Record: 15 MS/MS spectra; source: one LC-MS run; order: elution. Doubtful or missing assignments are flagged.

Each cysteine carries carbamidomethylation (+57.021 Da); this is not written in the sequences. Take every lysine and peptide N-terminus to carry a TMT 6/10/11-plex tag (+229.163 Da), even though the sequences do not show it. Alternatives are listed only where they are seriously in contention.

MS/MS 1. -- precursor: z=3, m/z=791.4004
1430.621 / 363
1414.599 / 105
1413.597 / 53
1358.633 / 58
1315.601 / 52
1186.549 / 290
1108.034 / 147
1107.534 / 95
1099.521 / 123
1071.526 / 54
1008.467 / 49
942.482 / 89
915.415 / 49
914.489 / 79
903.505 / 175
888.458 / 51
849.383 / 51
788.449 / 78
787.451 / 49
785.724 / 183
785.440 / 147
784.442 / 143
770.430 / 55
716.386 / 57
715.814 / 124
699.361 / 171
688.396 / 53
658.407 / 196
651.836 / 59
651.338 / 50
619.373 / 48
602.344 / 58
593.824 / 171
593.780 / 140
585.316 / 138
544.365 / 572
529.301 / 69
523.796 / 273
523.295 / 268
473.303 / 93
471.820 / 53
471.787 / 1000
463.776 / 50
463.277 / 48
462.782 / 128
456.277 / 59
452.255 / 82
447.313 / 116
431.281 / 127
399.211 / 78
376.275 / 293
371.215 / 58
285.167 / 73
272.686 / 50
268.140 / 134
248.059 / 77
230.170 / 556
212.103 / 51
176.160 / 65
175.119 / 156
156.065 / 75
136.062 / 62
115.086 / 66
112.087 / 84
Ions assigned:
imm R-17: 112.09
int NP: 212.10
cleaved tag: 230.17
y3^2: 272.69
int QR: 285.17
y1: 376.28
int QRN: 399.21
y2: 447.31
b2-17: 456.28
y6-17^2: 463.28
y6-17^2 M+1: 463.78
y6^2: 471.79
b2: 473.30
y7^2: 529.30
y3: 544.37
b3-17: 585.32
b8^2: 593.78
y8^2: 593.82
b3: 602.34
y9^2: 651.34
y9^2 M+1: 651.84
y4: 658.41
a4: 688.40
b4-17: 699.36
b10^2: 715.81
b4: 716.39
precursor-17^3: 785.72
b12-17^2: 849.38
a6: 914.49
b6: 942.48
b7: 1071.53
b8: 1186.55
b9: 1315.60
b10-17: 1413.60
b10: 1430.62
Proposed peptide: SRENPEEDEDQRNPAK
Probability correct: 99%
Other contenders: n/a
Monoisotopic mass: 2371.1770 Da
Precursor error: +1.0 ppm
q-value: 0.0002
Protein: Sterol O-acyltransferase 1 (SOAT1, P35610)
Order not fixed by the main ion series: S1-R2, P5-E6, Q11-R12

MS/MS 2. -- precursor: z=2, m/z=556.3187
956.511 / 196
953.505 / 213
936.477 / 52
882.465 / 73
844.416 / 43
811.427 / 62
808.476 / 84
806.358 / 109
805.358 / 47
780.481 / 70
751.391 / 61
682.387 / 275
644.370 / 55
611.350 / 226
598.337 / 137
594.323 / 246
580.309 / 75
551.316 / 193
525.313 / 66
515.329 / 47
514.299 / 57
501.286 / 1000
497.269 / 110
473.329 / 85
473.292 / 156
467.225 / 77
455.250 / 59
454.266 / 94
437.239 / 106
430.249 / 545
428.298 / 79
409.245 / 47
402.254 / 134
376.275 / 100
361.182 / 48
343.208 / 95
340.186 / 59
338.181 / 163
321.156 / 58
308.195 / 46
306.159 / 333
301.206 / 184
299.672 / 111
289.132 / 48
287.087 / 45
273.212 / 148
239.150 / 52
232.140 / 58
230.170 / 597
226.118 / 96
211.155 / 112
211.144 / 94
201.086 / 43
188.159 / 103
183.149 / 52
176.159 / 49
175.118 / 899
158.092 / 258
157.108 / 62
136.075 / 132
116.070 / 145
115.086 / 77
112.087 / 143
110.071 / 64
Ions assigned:
imm R-17: 112.09
y1-18: 157.11
y1-17: 158.09
y1: 175.12
int PL-28: 183.15
int EA: 201.09
int PL: 211.14
cleaved tag: 230.17
a1: 273.21
b1: 301.21
int PPL: 308.20
int PLE: 340.19
a2: 402.25
b2: 430.25
int PPLE: 437.24
a3: 473.29
y4-17: 497.27
b3: 501.29
y4: 514.30
y5-17: 594.32
b4: 598.34
y5: 611.35
y6: 682.39
a6: 780.48
b6: 808.48
y7: 811.43
Proposed peptide: AEAPPLER
Probability correct: 99%
Other contenders: n/a
Monoisotopic mass: 1110.6236 Da
Precursor error: -0.7 ppm
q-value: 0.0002
Protein: Interferon-inducible double-stranded RNA-dependent protein kinase activator A (PRKRA, O75569)
Order not fixed by the main ion series: P5-L6

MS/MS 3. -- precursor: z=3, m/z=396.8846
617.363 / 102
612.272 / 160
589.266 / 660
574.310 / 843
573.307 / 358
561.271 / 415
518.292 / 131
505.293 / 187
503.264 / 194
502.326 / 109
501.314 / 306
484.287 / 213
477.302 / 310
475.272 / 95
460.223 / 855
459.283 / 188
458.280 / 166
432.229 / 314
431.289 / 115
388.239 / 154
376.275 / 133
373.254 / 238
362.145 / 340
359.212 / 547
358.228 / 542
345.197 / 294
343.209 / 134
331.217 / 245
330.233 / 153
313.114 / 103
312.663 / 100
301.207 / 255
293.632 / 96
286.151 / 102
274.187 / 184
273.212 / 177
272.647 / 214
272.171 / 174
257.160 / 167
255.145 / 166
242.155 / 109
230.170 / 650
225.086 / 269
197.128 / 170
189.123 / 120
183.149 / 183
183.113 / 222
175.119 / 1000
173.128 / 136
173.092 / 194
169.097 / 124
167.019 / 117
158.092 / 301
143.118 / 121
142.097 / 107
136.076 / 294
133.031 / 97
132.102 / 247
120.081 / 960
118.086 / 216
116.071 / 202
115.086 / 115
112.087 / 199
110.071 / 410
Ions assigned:
imm R-17: 112.09
y1-17: 158.09
y1: 175.12
cleaved tag: 230.17
y2-17: 257.16
y2: 274.19
b1: 345.20
y3: 373.25
a2: 432.23
b2: 460.22
y4-17: 484.29
y4: 501.31
a3: 561.27
b3: 589.27
Proposed peptide: DDEVQVVR
Probability correct: 99%
Other contenders: n/a
Monoisotopic mass: 1187.6349 Da
Precursor error: -2.5 ppm
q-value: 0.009
Order not fixed by the main ion series: none

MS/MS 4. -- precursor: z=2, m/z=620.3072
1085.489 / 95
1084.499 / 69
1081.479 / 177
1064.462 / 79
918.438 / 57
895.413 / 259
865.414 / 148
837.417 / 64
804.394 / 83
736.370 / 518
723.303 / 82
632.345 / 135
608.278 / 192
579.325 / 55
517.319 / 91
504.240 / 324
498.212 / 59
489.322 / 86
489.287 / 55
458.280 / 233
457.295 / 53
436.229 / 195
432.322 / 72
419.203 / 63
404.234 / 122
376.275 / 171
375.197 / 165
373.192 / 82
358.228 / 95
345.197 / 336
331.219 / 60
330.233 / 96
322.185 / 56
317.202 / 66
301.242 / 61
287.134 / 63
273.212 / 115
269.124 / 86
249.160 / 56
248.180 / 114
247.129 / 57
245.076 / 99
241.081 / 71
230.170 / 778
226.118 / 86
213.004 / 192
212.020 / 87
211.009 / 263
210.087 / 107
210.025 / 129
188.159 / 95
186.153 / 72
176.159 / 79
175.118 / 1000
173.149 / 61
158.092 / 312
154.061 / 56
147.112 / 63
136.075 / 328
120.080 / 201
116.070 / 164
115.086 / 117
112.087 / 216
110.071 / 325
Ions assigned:
imm R-17: 112.09
imm Y: 136.08
y1-17: 158.09
y1: 175.12
cleaved tag: 230.17
y2-17: 287.13
a1: 317.20
b1: 345.20
y3: 375.20
b2: 458.28
y4: 504.24
b4: 736.37
a5: 837.42
b5: 865.41
y7: 895.41
b6-18: 918.44
Proposed peptide: DLYDEAER
Probability correct: 98%
Other contenders: n/a
Monoisotopic mass: 1238.5982 Da
Precursor error: +1.3 ppm
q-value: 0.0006
Protein: Zinc finger protein 397 (ZNF397, Q8NF99)
Order not fixed by the main ion series: Y3-D4, A6-E7

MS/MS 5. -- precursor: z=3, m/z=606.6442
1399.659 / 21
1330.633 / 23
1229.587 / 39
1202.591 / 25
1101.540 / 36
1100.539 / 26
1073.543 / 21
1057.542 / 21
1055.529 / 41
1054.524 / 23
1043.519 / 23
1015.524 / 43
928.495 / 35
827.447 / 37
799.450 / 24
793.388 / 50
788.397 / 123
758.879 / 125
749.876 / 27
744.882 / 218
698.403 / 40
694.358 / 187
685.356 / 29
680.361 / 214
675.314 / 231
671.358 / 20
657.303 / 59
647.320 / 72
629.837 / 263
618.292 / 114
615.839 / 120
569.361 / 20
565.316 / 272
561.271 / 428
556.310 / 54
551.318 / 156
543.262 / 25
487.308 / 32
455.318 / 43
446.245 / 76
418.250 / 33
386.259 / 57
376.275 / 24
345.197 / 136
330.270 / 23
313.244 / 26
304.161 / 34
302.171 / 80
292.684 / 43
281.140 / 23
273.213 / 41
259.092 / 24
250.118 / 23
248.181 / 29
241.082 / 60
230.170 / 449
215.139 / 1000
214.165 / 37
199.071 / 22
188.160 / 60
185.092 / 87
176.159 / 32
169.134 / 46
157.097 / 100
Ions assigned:
int SP-28: 157.10
int SP: 185.09
y2: 215.14
cleaved tag: 230.17
int EE-18: 241.08
int EE: 259.09
y3: 302.17
b1: 345.20
a2: 418.25
b2: 446.25
int PK: 455.32
int KE: 487.31
b3-18: 543.26
b7-18^2: 556.31
b3: 561.27
b7^2: 565.32
int GGPK: 569.36
b4: 618.29
b8^2: 629.84
a5: 647.32
b5-18: 657.30
b5: 675.31
b9-18^2: 685.36
b9^2: 694.36
b10-18^2: 749.88
b10^2: 758.88
b11-18^2: 793.39
Proposed peptide: DTDGGPKEEESPV
Probability correct: 99%
Other contenders: n/a
Monoisotopic mass: 1816.9096 Da
Precursor error: +0.6 ppm
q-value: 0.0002
Protein: Monocarboxylate transporter 1 (SLC16A1, P53985)
Order not fixed by the main ion series: P6-K7, P12-V13

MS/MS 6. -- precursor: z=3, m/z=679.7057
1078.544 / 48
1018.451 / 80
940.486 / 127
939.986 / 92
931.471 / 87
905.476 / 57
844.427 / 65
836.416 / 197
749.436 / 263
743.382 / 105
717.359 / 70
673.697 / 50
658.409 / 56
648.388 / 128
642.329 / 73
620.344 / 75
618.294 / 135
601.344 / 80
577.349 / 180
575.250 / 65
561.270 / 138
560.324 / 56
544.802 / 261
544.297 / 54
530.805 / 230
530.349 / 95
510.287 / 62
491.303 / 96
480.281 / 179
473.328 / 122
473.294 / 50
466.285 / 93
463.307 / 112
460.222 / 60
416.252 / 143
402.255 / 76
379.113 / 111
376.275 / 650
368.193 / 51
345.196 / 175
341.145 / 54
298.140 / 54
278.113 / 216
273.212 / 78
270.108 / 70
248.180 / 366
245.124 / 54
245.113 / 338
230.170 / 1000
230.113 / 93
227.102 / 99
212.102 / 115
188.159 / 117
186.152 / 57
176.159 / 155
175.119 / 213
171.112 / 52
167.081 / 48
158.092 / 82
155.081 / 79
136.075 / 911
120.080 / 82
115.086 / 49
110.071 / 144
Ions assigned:
cleaved tag: 230.17
b1: 345.20
y1: 376.28
b3^2: 416.25
y2-18: 473.29
b4^2: 480.28
y2: 491.30
b5^2: 544.80
b6^2: 601.34
y3: 620.34
precursor-18^3: 673.70
y5: 836.42
y7: 1078.54
Proposed peptide: DKEQELSEEDK
Probability correct: 99%
Other contenders: n/a
Monoisotopic mass: 2036.0882 Da
Precursor error: +3.5 ppm
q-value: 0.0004
Protein: 26S proteasome non-ATPase regulatory subunit 2 (PSMD2, Q13200)
Order not fixed by the main ion series: K2-E3, S7-E8

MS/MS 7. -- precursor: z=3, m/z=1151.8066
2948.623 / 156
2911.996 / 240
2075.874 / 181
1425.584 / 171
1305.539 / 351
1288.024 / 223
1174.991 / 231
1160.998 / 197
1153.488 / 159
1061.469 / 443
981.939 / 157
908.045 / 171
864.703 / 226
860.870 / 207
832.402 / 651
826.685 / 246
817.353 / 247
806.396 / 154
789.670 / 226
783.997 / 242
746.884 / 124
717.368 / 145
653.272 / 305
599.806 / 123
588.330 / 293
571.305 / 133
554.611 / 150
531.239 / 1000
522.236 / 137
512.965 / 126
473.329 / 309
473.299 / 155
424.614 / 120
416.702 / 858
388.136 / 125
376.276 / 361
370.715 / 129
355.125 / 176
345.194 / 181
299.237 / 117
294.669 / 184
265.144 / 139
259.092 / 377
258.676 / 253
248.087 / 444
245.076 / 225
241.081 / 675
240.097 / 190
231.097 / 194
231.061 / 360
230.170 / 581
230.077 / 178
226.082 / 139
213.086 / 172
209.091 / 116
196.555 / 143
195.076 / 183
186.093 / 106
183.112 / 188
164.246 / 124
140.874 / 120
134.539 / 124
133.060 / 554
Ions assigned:
y1: 133.06
y2-18: 230.08
cleaved tag: 230.17
y2-17: 231.06
int EE-28: 231.10
int EE-18: 241.08
int DE: 245.08
y2: 248.09
int EE: 259.09
b3^2: 294.67
int EEE: 388.14
b5^2: 416.70
b2: 473.30
b7-18^2: 522.24
b7^2: 531.24
b3-17: 571.31
b3: 588.33
b9^2: 653.27
b4: 717.37
b5: 832.40
b7: 1061.47
b17^2: 1174.99
b9: 1305.54
Proposed peptide: SRDEDNDEDEERLEEEEQNEEEEVDN
Probability correct: 90%
Other contenders: n/a
Monoisotopic mass: 3452.3934 Da
Precursor error: +1.3 ppm
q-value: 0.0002
Protein: DNA polymerase epsilon subunit 3 (POLE3, Q9NRF9)
Order not fixed by the main ion series: S1-R2, N6-D7, E8-D9, E10-E17, Q18-V24

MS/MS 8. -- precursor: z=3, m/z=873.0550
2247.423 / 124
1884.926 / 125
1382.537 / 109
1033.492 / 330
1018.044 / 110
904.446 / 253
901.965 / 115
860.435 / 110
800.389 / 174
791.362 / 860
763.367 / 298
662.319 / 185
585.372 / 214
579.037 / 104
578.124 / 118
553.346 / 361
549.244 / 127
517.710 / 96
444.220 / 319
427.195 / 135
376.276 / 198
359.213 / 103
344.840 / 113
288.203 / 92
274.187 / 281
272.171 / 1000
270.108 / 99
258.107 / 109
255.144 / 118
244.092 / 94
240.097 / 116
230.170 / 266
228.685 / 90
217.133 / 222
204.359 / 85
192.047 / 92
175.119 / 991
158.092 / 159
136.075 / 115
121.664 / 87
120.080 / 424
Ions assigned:
imm F: 120.08
y1-17: 158.09
y1: 175.12
cleaved tag: 230.17
int EQ-18: 240.10
int QD: 244.09
int EQ: 258.11
int GPD: 270.11
b1: 359.21
y4-17: 427.20
y4: 444.22
b4: 662.32
a5: 763.37
b5: 791.36
y8-98: 800.39
b6: 904.45
b7: 1033.49
Proposed peptide: EESSELEQPFAQDTS(ph)SVGPDR
Probability correct: 40%
Other contenders: EESSELEQPFAQDT(ph)SSVGPDR (30%); EESSELEQPFAQDTSS(ph)VGPDR (20%)
Too few site-determining ions to place the modification firmly.

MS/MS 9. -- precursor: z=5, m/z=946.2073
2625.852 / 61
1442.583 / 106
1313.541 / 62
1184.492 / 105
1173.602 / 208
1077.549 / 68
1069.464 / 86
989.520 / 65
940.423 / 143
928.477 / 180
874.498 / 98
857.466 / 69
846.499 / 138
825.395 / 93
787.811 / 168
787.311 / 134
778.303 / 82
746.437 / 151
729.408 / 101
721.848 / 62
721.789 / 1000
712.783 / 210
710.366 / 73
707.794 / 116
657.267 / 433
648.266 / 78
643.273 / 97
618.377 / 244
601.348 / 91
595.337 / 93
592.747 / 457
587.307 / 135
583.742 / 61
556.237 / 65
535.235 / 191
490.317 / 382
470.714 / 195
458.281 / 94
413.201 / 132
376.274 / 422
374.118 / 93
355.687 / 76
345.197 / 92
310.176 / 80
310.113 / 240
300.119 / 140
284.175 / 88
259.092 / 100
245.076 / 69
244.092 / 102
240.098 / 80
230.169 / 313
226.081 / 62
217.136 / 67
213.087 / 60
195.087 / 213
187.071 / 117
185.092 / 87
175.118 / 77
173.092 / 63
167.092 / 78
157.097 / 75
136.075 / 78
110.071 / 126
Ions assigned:
imm H: 110.07
int PS-28: 157.10
int TA: 173.09
int PS: 185.09
int AD: 187.07
cleaved tag: 230.17
int DQ: 244.09
int DE: 245.08
int EE: 259.09
int PSD: 300.12
b1: 345.20
b4^2: 355.69
int EDE: 374.12
y1: 376.27
b5^2: 413.20
b2: 458.28
b6^2: 470.71
y2: 490.32
b7^2: 535.24
int PSDQQ: 556.24
b8-18^2: 583.74
y8^2: 587.31
b8^2: 592.75
b3: 595.34
y3-17: 601.35
y3: 618.38
b9-18^2: 648.27
b9^2: 657.27
b4: 710.37
b10-18^2: 712.78
b10^2: 721.79
y4-17: 729.41
y4: 746.44
b11-18^2: 778.30
b11^2: 787.31
b11^2 M+1: 787.81
b5: 825.40
y5-17: 857.47
y5: 874.50
b6: 940.42
y6: 989.52
b7: 1069.46
y8: 1173.60
b8: 1184.49
b9: 1313.54
b10: 1442.58
Proposed peptide: DLHDDDEDEEMLETADGESMNTEESNQGSTPSDQQQNK
Probability correct: 90%
Other contenders: n/a
Monoisotopic mass: 4725.9932 Da
Precursor error: +1.5 ppm
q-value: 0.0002
Order not fixed by the main ion series: L12-T30, P31-S32

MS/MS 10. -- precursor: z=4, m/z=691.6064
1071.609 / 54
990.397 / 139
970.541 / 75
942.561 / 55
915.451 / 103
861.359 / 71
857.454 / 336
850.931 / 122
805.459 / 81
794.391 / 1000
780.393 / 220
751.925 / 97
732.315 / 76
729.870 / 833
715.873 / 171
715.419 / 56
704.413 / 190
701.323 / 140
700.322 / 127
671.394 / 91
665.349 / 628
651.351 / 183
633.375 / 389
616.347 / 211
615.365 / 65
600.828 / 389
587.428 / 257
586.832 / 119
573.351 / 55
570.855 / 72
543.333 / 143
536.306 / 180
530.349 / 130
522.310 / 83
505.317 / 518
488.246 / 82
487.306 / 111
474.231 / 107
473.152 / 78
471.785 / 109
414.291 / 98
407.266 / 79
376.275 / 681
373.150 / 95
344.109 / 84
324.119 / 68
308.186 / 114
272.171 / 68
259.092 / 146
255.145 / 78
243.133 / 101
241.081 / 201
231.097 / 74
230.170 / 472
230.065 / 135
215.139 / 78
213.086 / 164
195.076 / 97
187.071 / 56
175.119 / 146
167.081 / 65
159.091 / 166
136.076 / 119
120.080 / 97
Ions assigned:
int ET-18: 213.09
int EL-28: 215.14
cleaved tag: 230.17
int ET: 231.10
int EE-18: 241.08
int EL: 243.13
int EE: 259.09
y3-18^2: 308.19
y1: 376.28
b3^2: 407.27
b4^2: 471.79
y2-18: 487.31
y2: 505.32
b5^2: 536.31
b1: 587.43
b6^2: 600.83
y3-18: 615.37
y3-17: 616.35
y3: 633.38
b7^2: 665.35
y4: 704.41
b8^2: 729.87
b9^2: 794.39
y5: 805.46
b10^2: 850.93
b11^2: 915.45
b4: 942.56
b5: 1071.61
Proposed peptide: KPEEEEEEELEETAQEK
Probability correct: 99%
Other contenders: n/a
Monoisotopic mass: 2762.3954 Da
Precursor error: +0.4 ppm
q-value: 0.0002
Protein: U3 small nucleolar RNA-interacting protein 2 (RRP9, O43818)
Order not fixed by the main ion series: P2-E3

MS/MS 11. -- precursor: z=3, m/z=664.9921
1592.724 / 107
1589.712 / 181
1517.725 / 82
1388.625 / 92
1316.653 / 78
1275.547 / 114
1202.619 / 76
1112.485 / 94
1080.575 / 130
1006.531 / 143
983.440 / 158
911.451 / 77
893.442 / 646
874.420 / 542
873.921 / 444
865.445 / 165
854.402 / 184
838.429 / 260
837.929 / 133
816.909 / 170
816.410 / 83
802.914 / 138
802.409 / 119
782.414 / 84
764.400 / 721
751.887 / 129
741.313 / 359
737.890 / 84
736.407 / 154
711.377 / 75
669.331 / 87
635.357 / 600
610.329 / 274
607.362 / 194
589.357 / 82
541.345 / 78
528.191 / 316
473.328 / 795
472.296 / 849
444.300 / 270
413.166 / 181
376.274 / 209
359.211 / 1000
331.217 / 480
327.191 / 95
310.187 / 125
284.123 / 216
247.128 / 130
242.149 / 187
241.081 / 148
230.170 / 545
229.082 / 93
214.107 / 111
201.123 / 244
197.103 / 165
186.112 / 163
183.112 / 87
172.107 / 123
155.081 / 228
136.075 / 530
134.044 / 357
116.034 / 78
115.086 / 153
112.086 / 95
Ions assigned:
imm R-17: 112.09
y1-18: 116.03
y1: 134.04
imm Y: 136.08
int PG: 155.08
cleaved tag: 230.17
y2: 247.13
int PGE: 284.12
a1: 331.22
b1: 359.21
int PGEE: 413.17
a2: 444.30
b2: 472.30
int PGEED: 528.19
a3: 607.36
b8^2: 610.33
b3: 635.36
a4: 736.41
b11^2: 751.89
b4: 764.40
b12^2: 816.41
a5: 865.45
b13^2: 873.92
b13^2 M+1: 874.42
b5: 893.44
b6: 1006.53
b8-17: 1202.62
Proposed peptide: EIYEELGRPGEEDLD
Probability correct: 99%
Other contenders: n/a
Monoisotopic mass: 1991.9527 Da
Precursor error: +0.9 ppm
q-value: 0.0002
Protein: Zinc finger MYM-type protein 3 (ZMYM3, Q14202)
Order not fixed by the main ion series: G7-R8, P9-E11

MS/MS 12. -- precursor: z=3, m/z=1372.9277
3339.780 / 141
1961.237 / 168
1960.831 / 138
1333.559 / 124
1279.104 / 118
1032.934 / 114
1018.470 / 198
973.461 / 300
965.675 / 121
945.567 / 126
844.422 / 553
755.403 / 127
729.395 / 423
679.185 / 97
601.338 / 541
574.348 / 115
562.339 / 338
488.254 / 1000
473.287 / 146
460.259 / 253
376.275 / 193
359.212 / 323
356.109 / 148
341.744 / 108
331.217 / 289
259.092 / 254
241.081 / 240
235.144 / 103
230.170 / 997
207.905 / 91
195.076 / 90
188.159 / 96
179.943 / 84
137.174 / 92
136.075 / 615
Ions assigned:
imm Y: 136.08
cleaved tag: 230.17
int EE-18: 241.08
int EE: 259.09
a1: 331.22
b1: 359.21
y1: 376.28
a2: 460.26
y7^2: 473.29
b2: 488.25
y3: 562.34
b3: 601.34
b4: 729.40
b5: 844.42
y7: 945.57
b6: 973.46
Proposed peptide: EEIQDEEDDDDYVEEGEEEEEEEEGGLRGEK
Probability correct: 90%
Other contenders: n/a
Monoisotopic mass: 4115.7504 Da
Precursor error: +2.6 ppm
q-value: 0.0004
Protein: Acidic leucine-rich nuclear phosphoprotein 32 family member E (ANP32E, Q9BTT0)
Order not fixed by the main ion series: E7-E24, G25-R28, G29-E30

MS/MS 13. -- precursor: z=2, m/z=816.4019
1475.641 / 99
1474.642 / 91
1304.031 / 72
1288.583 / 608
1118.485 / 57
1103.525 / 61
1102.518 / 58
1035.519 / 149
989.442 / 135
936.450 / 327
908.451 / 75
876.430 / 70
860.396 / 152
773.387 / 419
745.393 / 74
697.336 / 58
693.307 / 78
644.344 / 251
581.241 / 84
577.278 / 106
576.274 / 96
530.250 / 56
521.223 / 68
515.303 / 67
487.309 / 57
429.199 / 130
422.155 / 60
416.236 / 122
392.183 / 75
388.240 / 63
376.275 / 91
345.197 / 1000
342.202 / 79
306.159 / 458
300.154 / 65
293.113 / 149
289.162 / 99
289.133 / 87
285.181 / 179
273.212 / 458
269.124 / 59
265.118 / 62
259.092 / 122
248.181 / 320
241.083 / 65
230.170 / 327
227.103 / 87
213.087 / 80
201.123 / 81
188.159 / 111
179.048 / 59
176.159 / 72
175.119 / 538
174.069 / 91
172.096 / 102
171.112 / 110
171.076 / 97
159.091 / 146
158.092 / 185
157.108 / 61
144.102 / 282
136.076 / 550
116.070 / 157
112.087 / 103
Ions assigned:
imm R-17: 112.09
imm Y: 136.08
y1-18: 157.11
y1-17: 158.09
y1: 175.12
cleaved tag: 230.17
y2-17: 289.13
int AVE: 300.15
y2: 306.16
int EYV: 392.18
int EEY: 422.16
int AVEE: 429.20
int VEEY: 521.22
y4-17: 581.24
y5: 697.34
y6: 860.40
y7: 989.44
y8: 1118.49
y10: 1288.58
Proposed peptide: NAVEEYVYEMR
Probability correct: 90%
Other contenders: n/a
Monoisotopic mass: 1630.7864 Da
Precursor error: +1.7 ppm
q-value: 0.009
Protein: Heat shock 70 kDa protein 4 (HSPA4, P34932)
Order not fixed by the main ion series: A2-V3, V7-E9

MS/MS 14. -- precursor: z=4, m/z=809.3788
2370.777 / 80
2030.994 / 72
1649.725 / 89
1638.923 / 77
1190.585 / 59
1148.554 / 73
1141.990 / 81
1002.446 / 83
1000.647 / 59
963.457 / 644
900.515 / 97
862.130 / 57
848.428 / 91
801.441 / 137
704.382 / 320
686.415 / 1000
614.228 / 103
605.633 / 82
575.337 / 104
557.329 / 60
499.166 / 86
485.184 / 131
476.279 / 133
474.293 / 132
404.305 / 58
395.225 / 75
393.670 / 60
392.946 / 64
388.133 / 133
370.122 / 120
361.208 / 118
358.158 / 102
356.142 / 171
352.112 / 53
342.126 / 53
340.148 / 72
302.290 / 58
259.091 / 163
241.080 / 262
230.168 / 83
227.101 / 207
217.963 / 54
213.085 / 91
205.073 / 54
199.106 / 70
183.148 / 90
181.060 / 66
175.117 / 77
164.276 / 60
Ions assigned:
y1: 175.12
int PE-28: 199.11
int DP: 213.09
int PE: 227.10
cleaved tag: 230.17
int EE-18: 241.08
int EE: 259.09
int DPE: 342.13
int PEE: 356.14
b1: 361.21
int EEE-18: 370.12
int EEE: 388.13
b2: 474.29
y4: 476.28
int PEEE: 485.18
b3-18: 557.33
b3: 575.34
int PEEEE: 614.23
y6: 686.42
b4: 704.38
y7: 801.44
b6: 848.43
y8: 900.52
b7: 963.46
Proposed peptide: MLTESGDPEEEEEEEEELVDPLTTVR
Probability correct: 90%
Other contenders: n/a
Monoisotopic mass: 3233.4860 Da
Precursor error: +0.0 ppm
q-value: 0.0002
Order not fixed by the main ion series: S5-G6, P8-L18, P21-L22, T23-V25

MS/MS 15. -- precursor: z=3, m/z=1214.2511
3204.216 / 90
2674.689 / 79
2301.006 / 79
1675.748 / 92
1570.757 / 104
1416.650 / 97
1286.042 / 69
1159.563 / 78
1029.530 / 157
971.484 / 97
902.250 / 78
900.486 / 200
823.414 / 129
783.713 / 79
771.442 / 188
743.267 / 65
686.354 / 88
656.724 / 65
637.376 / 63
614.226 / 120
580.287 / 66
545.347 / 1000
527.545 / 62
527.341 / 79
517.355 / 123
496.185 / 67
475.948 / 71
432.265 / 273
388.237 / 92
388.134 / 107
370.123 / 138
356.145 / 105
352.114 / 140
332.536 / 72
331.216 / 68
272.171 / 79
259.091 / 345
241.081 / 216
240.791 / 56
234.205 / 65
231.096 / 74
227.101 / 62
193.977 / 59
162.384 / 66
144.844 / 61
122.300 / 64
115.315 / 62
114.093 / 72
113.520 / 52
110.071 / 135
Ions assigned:
imm H: 110.07
int PE: 227.10
int EE-28: 231.10
int EE-18: 241.08
int EE: 259.09
y2: 272.17
b1: 331.22
int PEE: 356.15
int EEE-18: 370.12
int EEE: 388.13
b2: 432.27
a3: 517.36
b3-18: 527.34
b3: 545.35
int PEEEE: 614.23
y6: 686.35
int PEEEEE: 743.27
b5: 771.44
y7: 823.41
b6: 900.49
b7: 1029.53
b10: 1416.65
Proposed peptide: TTIPEEEEEEEEAAGVVVEEELFHQQGTPR
Probability correct: 90%
Other contenders: n/a
Monoisotopic mass: 3639.7267 Da
Precursor error: +1.3 ppm
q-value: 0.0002
Protein: Lamin-B1 (LMNB1, P20700)
Order not fixed by the main ion series: P4-E5, E11-F23, Q25-T28, P29-R30

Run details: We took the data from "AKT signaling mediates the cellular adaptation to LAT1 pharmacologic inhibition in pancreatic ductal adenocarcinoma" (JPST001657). Derived from Homo sapiens. Experimental condition: strain: MIA PaCa-2; material: cells. Protein cleavage by trypsin. Mass spectrometer: Q Exactive.